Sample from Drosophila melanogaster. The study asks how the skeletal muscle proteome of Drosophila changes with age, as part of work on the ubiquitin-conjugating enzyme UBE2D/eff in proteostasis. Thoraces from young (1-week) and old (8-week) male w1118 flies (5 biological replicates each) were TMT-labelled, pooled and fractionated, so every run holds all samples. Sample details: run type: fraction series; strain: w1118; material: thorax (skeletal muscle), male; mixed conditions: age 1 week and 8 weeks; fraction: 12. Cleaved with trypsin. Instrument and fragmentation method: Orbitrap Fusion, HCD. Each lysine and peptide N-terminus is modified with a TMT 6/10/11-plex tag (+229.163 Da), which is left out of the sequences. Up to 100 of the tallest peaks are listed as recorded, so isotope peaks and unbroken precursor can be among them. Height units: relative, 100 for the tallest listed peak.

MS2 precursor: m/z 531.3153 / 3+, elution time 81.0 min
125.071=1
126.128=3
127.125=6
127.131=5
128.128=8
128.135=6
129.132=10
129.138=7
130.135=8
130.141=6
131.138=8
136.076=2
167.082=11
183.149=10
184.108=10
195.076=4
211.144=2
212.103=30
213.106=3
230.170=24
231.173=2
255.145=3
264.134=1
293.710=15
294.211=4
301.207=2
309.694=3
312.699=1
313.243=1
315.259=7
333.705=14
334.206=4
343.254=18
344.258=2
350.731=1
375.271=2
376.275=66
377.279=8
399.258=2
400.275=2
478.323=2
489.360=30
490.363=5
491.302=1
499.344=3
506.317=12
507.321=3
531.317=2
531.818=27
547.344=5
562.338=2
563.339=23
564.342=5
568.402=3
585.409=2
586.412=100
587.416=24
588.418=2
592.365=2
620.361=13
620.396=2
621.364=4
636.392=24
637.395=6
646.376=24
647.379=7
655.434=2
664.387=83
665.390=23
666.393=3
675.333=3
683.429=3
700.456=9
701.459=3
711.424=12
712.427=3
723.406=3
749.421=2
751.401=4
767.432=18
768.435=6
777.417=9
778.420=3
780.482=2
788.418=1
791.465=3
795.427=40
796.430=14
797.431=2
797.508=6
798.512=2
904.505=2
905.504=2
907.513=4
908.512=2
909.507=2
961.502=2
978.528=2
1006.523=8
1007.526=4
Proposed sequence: LYGTMPNPIK
Certainty: confident, 99%
Precursor error: +2.0 ppm
Share of listed intensity explained: 83%
Precursor neutral mass: 1590.924 Da
Interpreted peaks:
mz,ion
126.13,reporter ion
127.13,reporter ion
127.13,reporter ion
128.13,reporter ion
128.14,reporter ion
129.13,reporter ion
129.14,reporter ion
130.14,reporter ion
130.14,reporter ion
131.14,reporter ion
136.08,immonium Y
183.15,internal PI-CO
184.11,internal PN-CO
211.14,internal PI
212.10,internal PN
213.11,internal PN 13C
230.17,intact tag
231.17,intact tag 13C
293.71,y3++
294.21,y3++ 13C
315.26,a1+
343.25,b1+
344.26,b1+ 13C
350.73,y4++
376.28,y1+
377.28,y1+ 13C
399.26,y5++
478.32,a2+
489.36,y2+
490.36,y2+ 13C
506.32,b2+
507.32,b2+ 13C
531.32,p+++
563.34,b3+
564.34,b3+ 13C
568.40,y3-H2O+
586.41,y3+
587.42,y3+ 13C
588.42,y3+ 13C2
636.39,a4+
637.40,a4+ 13C
646.38,b4-H2O+
647.38,b4-H2O+ 13C
664.39,b4+
665.39,b4+ 13C
666.39,b4+ 13C2
683.43,y4-NH3+
700.46,y4+
701.46,y4+ 13C
767.43,a5+
768.44,a5+ 13C
777.42,b5-H2O+
778.42,b5-H2O+ 13C
780.48,y5-NH3+
795.43,b5+
796.43,b5+ 13C
797.43,b5+ 13C2
797.51,y5+
798.51,y5+ 13C
978.53,a7+
1006.52,b7+
1007.53,b7+ 13C